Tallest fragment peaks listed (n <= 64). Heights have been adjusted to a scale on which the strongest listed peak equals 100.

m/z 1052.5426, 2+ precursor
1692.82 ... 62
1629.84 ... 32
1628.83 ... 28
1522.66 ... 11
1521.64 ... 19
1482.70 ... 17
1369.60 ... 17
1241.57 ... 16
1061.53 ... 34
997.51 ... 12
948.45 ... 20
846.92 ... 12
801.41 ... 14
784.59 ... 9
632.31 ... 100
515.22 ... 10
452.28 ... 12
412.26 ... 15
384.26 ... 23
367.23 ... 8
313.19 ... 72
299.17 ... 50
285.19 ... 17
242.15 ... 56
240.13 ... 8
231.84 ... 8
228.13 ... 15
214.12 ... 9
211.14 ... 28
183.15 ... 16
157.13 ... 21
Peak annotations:
* 632.31 = y5
* 1369.60 = y11
* 1482.70 = y12 +I
* 1692.82 = y14 +PL
* 846.92 = y14^2
* 242.15 = b3 +AIG
* 313.19 = b4 +A
* 412.26 = b5 +V
* 1628.83 = y14-64
* 157.13 = a2
* 285.19 = a4
* 384.26 = a5
* 183.15 = internal-PL-28
* 211.14 = internal-PL
* 228.13 = internal-GAV
* 299.17 = internal-IQG
* 452.28 = internal-PLIQ
* 515.22 = internal-PC(cam)EK
* 1629.84 = y14-64 M+1
Best match: AIGAVPLIQGEYM(ox)IPC(cam)EKV (90%)
Chemical formula: C94H154N22O28S2
Share of listed intensity explained: 78%
Bonds covered: 6 of 18
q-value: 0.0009
Neutral mass: 2103.071 Da
Stretches of unproven order: A1-G3, P6-L7, Q9-I14, P15-V19

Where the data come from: Sampled organism(s): Homo sapiens. Conditions of this sample: material: retinal pigment epithelium, organelle-enriched fraction; clinical group: no AMD (Minnesota Grading System stage 1). Protein digestion was performed with trypsin. The instrument used was Orbitrap Fusion Lumos.